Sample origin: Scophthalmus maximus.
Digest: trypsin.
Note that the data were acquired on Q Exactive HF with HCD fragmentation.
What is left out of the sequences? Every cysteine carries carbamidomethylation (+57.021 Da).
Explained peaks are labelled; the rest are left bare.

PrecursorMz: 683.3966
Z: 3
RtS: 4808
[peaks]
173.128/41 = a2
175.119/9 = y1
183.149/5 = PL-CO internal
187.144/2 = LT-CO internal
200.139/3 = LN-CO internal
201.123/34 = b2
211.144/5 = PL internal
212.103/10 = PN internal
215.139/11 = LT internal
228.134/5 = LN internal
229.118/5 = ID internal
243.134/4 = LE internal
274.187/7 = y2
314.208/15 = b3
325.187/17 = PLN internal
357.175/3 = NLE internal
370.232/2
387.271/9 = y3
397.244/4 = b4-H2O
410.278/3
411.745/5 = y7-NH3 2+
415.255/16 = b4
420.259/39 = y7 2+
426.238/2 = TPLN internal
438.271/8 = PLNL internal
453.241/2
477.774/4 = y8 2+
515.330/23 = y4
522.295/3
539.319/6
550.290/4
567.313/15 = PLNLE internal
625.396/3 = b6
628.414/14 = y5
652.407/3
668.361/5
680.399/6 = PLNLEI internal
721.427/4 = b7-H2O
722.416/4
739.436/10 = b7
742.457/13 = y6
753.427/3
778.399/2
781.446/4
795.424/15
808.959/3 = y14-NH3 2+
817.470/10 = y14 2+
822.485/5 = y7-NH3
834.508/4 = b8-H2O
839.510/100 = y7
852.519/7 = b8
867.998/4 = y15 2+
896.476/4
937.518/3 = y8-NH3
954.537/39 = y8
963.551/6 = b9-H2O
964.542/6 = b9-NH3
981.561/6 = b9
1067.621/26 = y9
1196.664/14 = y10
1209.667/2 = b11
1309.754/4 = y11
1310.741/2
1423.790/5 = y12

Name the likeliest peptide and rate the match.
  SLLTPLNLEIDPNIQIVR (prob. 99%)